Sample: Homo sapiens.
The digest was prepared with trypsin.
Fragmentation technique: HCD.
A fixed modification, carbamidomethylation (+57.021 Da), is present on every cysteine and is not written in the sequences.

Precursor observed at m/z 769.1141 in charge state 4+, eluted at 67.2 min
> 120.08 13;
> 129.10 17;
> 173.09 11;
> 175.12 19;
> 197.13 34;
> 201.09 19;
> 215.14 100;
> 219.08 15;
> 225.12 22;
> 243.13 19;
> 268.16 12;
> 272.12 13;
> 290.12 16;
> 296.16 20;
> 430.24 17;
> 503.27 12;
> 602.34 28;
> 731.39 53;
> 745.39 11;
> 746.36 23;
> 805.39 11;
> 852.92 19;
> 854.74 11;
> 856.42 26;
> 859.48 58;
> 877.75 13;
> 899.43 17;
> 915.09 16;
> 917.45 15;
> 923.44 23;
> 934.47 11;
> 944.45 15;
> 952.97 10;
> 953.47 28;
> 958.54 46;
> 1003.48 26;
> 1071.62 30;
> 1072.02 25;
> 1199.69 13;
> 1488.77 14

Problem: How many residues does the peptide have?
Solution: Its length is 27 residues.

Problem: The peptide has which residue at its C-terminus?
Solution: R (arginine).

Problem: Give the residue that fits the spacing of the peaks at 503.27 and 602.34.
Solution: Subtraction gives 99.07, which matches the residue mass of valine (V) (99.07).

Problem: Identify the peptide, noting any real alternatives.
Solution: {"ELAEAM[Oxidation]AAQHTAESECEQLVKEVAAWR": "high"}

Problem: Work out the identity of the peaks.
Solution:
| m/z | ion |
|---|---|
| 215.14 | a2 |
| 859.48 | y7 |
| 731.39 | y6 |
| 958.54 | y8 |
| 1071.62 | y9 |
| 602.34 | y5 |
| 1003.48 | y17 2+ |
| 1072.02 | y18 2+ |
| 225.12 | b2-H2O |
| 296.16 | b3-H2O |
| 175.12 | y1 |
| 852.92 | y14 2+ |
| 201.09 | internal-AE |
| 243.13 | b2 |
| 430.24 | y7 2+ |
| 290.12 | internal-AM[Oxidation]A |
| 219.08 | internal-AM[Oxidation] |
| 917.45 | y15 2+ |
| 944.45 | y25 3+ |
| 1488.77 | y12 |
| 877.75 | y23 3+ |
| 272.12 | internal-AEA |
| 1199.69 | y10 |
| 503.27 | y4 |
| 173.09 | internal-TA |
| 952.97 | y16 2+ |

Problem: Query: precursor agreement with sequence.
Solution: -0.3 ppm, based on a calculated m/z of 769.1143.

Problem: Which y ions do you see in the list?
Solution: y1, y4, y5, y6, y7, y8, y9, y10, y12, y14, y15, y16, y17, y18, y23 and y25.

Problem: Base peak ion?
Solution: The ion a2 accounts for m/z 215.14: the first 2 residues (EL), charge 1+, minus CO.